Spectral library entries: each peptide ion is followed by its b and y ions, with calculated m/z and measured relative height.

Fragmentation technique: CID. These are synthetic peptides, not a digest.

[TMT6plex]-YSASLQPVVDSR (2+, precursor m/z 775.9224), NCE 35
1376.726 5 [b11]
1289.694 83 [b10]
1174.667 9 [b9]
1158.611 31 [y11]
1075.599 13 [b8]
1071.579 12 [y10]
1000.542 18 [y9]
976.530 2 [b7]
913.510 11 [y8]
879.477 100 [b6]
800.426 9 [y7]
751.419 28 [b5]
672.367 37 [y6]
638.335 25 [b4]
575.315 1 [y5]
551.303 16 [b3]
480.266 17 [b2]
476.246 2 [y4]
393.234 19 [b1]
377.178 5 [y3]
262.151 71 [y2]

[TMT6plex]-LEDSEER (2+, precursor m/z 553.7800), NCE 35
932.441 32 [b6]
803.398 100 [b5]
764.306 7 [y6]
674.356 11 [b4]
635.263 9 [y5]
587.324 96 [b3]
520.236 85 [y4]
472.297 13 [b2]
433.204 1 [y3]
343.254 5 [b1]
304.162 83 [y2]
175.119 14 [y1]

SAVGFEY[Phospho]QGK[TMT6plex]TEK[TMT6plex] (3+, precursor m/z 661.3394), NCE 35
1148.704 1 [y6]
1020.645 1 [y5]
1019.387 1 [b9]
963.624 4 [y4]
962.366 7 [b8]
912.471 12 [y11(2+)]
862.937 100 [y10(2+)]
834.307 41 [b7]
803.871 30 [b12(2+)]
760.892 15 [y8(2+)]
739.350 10 [b11(2+)]
696.370 56 [y7(2+)]
688.826 37 [b10(2+)]
606.366 45 [y3]
591.277 9 [b6]
574.856 32 [y6(2+)]
510.826 41 [y5(2+)]
505.318 15 [y2]
482.316 9 [y4(2+)]
462.235 5 [b5]
376.276 33 [y1]
315.166 4 [b4]
258.145 2 [b3]

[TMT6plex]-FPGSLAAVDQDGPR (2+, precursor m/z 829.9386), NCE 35
1484.758 1 [b13]
1387.706 2 [b12]
1330.684 69 [b11]
1282.639 100 [y13]
1215.657 3 [b10]
1185.586 4 [y12]
1128.564 4 [y11]
1087.599 44 [b9]
1041.532 4 [y10]
972.572 11 [b8]
928.448 8 [y9]
873.503 9 [b7]
857.411 7 [y8]
802.466 11 [b6]
786.374 7 [y7]
731.429 7 [b5]
687.306 4 [y6]
641.823 3 [y13(2+)]
618.345 4 [b4]
572.279 35 [y5]
531.313 2 [b3]
474.291 2 [b2]
444.220 1 [y4]
377.239 34 [b1]
329.193 47 [y3]

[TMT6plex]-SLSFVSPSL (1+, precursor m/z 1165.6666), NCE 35
1034.572 16 [b8]
947.540 3 [b7]
850.487 100 [b6]
849.472 2 [y8]
763.455 73 [b5]
664.387 41 [b4]
517.318 14 [b3]
430.286 6 [b2]

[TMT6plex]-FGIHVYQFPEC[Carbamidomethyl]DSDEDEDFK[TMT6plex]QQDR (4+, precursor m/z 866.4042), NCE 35
1390.103 2 [y20(2+)]
1340.569 12 [y19(2+)]
1294.659 3 [y8]
1259.037 3 [y18(2+)]
1221.662 12 [b8]
1207.010 4 [b18(2+)]
1195.008 24 [y17(2+)]
1121.474 100 [y16(2+)]
1096.833 7 [b23(3+)]
1084.975 6 [b16(2+)]
1074.593 5 [b7]
1072.947 8 [y15(2+)]
1058.490 2 [b22(3+)]
1050.589 2 [y6]
1029.459 2 [y23(3+)]
1027.462 2 [b15(2+)]
1015.804 2 [b21(3+)]
1010.452 5 [y22(3+)]
1008.426 7 [y14(2+)]
972.758 3 [y21(3+)]
962.940 3 [b14(2+)]
946.535 4 [b6]
928.411 4 [y13(2+)]
905.427 1 [b13(2+)]
903.521 1 [y5]
894.048 1 [y19(3+)]
870.897 3 [y12(2+)]
839.694 40 [y18(3+)]
827.381 4 [y11(2+)]
804.398 3 [b11(2+)]
797.008 11 [y17(3+)]
783.471 11 [b5]
769.868 6 [y10(2+)]
747.985 27 [y16(3+)]
724.382 2 [b10(2+)]
715.634 2 [y15(3+)]
705.347 2 [y9(2+)]
684.403 9 [b4]
672.620 1 [y14(3+)]
659.861 3 [b9(2+)]
647.833 5 [y8(2+)]
611.335 25 [b8(2+)]
583.312 2 [y7(2+)]
547.344 13 [b3]
546.263 2 [y4]
537.800 25 [b7(2+)]
525.798 7 [y6(2+)]
473.771 7 [b6(2+)]
452.264 1 [y5(2+)]
434.260 3 [b2]
392.239 11 [b5(2+)]
377.239 2 [b1]
342.705 15 [b4(2+)]